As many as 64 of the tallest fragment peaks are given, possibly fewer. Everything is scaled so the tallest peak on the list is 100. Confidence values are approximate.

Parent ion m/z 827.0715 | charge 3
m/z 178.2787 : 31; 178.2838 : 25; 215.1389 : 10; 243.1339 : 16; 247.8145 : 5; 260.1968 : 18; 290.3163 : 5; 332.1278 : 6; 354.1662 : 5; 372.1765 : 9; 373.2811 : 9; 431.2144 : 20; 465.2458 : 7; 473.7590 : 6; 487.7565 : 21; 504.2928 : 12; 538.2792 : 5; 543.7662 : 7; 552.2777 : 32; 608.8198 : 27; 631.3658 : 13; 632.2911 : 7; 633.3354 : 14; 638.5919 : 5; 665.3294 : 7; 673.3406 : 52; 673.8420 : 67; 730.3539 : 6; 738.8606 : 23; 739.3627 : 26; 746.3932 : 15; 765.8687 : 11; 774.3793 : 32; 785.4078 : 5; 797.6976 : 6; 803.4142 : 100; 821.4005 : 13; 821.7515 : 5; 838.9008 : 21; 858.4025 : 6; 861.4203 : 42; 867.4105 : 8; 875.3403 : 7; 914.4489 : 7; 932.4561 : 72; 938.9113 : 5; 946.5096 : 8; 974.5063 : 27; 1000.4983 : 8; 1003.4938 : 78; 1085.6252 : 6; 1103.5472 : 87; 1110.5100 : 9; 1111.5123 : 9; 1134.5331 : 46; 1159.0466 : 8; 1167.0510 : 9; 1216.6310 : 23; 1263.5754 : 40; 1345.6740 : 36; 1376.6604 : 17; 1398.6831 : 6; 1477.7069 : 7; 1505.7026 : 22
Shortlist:
1. RYLAENNIEIEMAEGDEELLK [99%]
Elemental formula: C106H171N27O39S
Calculated mass: 2478.1948 Da
Error: -0.9 ppm
Explained intensity: 87%
Bonds covered: 15 of 20
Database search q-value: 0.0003
Source protein: Aryl-phospho-beta-D-glucosidase BglH (bglH, P40740)
Location: 275-295
Organism: Bacillus subtilis
Neutral mass: 2478.193 Da
Stretches of unproven order: R1-A4
Annotation: 260.1968: y2 +LK | 373.2811: y3 +L | 631.3658: y5 +EE | 746.3932: y6 +D | 803.4142: y7 +G | 932.4561: y8 +E | 1003.4938: y9 +A | 1134.5331: y10 +M | 1263.5754: y11 +E | 632.2911: y11^2+ | 1376.6604: y12 +I | 1505.7026: y13 +E | 504.2928: b4 | 633.3354: b5 +E | 861.4203: b7 +NN | 431.2144: b7^2+ | 974.5063: b8 +I | 487.7565: b8^2+ | 1103.5472: b9 +E | 552.2777: b9^2+ | 1216.6310: b10 +I | 608.8198: b10^2+ | 1345.6740: b11 +E | 673.3406: b11^2+ | 738.8606: b12^2+ +M | 774.3793: b13^2+ +A | 838.9008: b14^2+ +E | 867.4105: b15^2+ +G | 1110.5100: b19^2+ | 1167.0510: b20^2+ +L | 785.4078: y7-H2O | 914.4489: y8-H2O | 730.3539: b6-NH3 | 543.7662: b9-NH3^2+ | 765.8687: b13-NH3^2+ | 858.4025: b15-H2O^2+ | 946.5096: a8 | 821.4005: p-NH3^3+ | 215.1389: internal-IE-CO | 243.1339: internal-IE | 332.1278: internal-EMA | 354.1662: internal-EIE-H2O | 372.1765: internal-EIE | 673.8420: b11^2+ M+1 | 739.3627: b12^2+ M+1

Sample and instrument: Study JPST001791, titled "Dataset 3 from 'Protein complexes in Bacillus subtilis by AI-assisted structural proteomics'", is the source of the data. The sample was sourced from Bacillus subtilis subsp. subtilis str. 168. Experimental condition: strain: 168; material: cells, soluble proteome; treatment: in-cell crosslinking with DSSO; extract: crosslinked peptides enriched by cation exchange and size exclusion chromatography. Enzyme: trypsin. Analysis was carried out on Orbitrap Fusion Lumos.